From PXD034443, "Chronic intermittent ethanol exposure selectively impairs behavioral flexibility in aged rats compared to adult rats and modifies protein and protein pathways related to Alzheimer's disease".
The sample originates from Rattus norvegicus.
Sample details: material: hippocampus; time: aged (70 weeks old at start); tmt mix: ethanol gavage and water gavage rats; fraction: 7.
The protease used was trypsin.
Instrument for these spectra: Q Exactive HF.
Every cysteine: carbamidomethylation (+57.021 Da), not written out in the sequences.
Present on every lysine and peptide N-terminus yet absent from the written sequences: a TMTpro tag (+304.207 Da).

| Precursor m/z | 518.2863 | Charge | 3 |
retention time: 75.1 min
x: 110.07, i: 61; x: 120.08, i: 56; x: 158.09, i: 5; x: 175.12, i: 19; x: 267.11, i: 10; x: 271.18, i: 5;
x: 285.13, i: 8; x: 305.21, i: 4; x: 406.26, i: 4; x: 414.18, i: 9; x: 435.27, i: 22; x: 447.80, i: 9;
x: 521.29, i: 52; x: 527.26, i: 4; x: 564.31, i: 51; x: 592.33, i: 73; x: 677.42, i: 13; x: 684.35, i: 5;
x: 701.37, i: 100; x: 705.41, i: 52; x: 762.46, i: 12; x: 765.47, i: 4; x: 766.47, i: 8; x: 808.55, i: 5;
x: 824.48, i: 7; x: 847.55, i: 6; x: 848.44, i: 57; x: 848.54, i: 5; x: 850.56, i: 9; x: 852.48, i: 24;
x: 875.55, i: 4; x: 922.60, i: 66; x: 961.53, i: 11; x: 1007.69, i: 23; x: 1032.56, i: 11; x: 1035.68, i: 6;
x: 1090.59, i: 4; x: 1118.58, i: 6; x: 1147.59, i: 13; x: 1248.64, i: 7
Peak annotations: y5 (701.37), b3 (592.33), H immonium (110.07), y6 (848.44), F immonium (120.08), b2 (521.29), b4 (705.41), y4 (564.31), b5 (852.48), y3 (435.27), y1 (175.12), a4 (677.42), y9 (1147.59), y8 (1032.56), y7 (961.53), int(HE) (267.11), int(FHE) (414.18), int(FH) (285.13), a5 (824.48), b7 (1118.58), y5-NH3 (684.35), y2-NH3 (271.18), y1-NH3 (158.09), b1 (406.26), tag ion (305.21), int(LFHE) (527.26)
Top hit: TDALFHEFLR
Est. probability: 0.99
Competing matches: -
Error: +0.0 ppm | Explained intensity: 80% | Cleavages seen: 8 of 9 | Taxon: Rattus norvegicus